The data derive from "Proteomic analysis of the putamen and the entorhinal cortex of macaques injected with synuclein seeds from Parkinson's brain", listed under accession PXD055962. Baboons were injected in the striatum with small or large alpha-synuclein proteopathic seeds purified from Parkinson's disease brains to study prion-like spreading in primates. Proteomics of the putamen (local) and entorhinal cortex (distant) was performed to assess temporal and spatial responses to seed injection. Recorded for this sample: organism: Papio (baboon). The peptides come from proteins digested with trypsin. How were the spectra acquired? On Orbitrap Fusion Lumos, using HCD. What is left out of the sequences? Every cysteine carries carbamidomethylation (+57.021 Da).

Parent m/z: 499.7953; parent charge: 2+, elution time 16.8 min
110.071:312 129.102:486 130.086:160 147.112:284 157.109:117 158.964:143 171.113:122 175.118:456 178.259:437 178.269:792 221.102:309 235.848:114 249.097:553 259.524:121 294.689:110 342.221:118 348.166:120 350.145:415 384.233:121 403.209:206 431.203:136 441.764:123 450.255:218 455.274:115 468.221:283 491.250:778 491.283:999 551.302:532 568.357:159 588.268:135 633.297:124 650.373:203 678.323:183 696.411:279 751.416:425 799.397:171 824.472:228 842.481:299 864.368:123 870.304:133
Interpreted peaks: [(175.118, "y1 +R"), (842.481, "y7"), (384.233, "b3 +RVQ"), (455.274, "b4 +A"), (568.357, "b5 +L"), (696.411, "b6 +Q"), (824.472, "b7 +Q"), (157.109, "y1-H2O"), (491.283, "precursor-NH3++")]
Proposed peptide: RVQALQQR
Estimated probability: 99%
PTMs: none
Chemical formula: C41H75N17O12
Calculated mass: 997.5781 Da
Explained intensity: 25%
Bonds covered: 6 of 7
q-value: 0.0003
From protein: Phosphodiesterase (PDE2A, A0A2I3MVC2)
Location: 191-198
Neutral mass: 997.576 Da
Order not shown by the fragments: V2-Q3